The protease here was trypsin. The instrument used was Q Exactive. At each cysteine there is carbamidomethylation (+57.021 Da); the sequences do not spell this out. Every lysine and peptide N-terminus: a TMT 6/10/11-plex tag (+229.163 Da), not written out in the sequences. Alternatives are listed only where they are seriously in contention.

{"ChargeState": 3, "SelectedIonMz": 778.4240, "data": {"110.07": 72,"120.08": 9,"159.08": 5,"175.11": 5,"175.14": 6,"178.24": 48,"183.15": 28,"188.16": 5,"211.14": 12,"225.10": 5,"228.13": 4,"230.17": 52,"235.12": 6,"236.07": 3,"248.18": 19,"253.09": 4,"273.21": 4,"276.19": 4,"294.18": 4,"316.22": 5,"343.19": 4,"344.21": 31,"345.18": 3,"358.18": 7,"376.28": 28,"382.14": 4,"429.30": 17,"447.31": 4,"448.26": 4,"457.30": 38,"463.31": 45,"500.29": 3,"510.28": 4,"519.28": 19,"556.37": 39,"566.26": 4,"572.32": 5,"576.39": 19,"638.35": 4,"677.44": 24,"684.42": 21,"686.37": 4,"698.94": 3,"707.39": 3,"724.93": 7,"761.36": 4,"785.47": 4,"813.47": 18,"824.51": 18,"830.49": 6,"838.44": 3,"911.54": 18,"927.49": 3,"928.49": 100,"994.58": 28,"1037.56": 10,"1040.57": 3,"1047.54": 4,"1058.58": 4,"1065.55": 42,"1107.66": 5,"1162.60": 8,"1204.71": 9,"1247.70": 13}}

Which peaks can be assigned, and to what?
376.28 y1 +K, 463.31 y2 +S, 576.39 y3 +I, 677.44 y4 +T, 824.51 y5 +F, 911.54 y6 +S, 1058.58 y7 +M[Oxidation], 344.21 b1 +N, 457.30 b2 +I, 556.37 b3 +V, 684.42 b4 +Q, 813.47 b5 +E, 928.49 b6 +D, 1065.55 b7 +H, 1162.60 b8 +P, 638.35 b9^2 +I, 994.58 y7-CH4SO, 1040.57 y7-H2O, 1107.66 y8-CH4SO, 1204.71 y9-CH4SO, 1047.54 b7-H2O, 316.22 a1, 429.30 a2, 785.47 a5, 1037.56 a7, 183.15 int PI-CO, 211.14 int PI, 225.10 int DH-CO, 228.13 int VQ, 235.12 int HP, 253.09 int DH, 358.18 int PIM[Oxidation], 382.14 int EDH, 110.07 H immonium, 230.17 cleaved tag

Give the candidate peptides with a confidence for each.
NIVQEDHPIM[Oxidation]SFTISK
Posterior probability: 99%
Also possible: none

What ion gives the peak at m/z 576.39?
m/z 576.39 is identified as y3, representing the last 3 residues (ISK), charge 1+.

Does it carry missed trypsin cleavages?
It has none.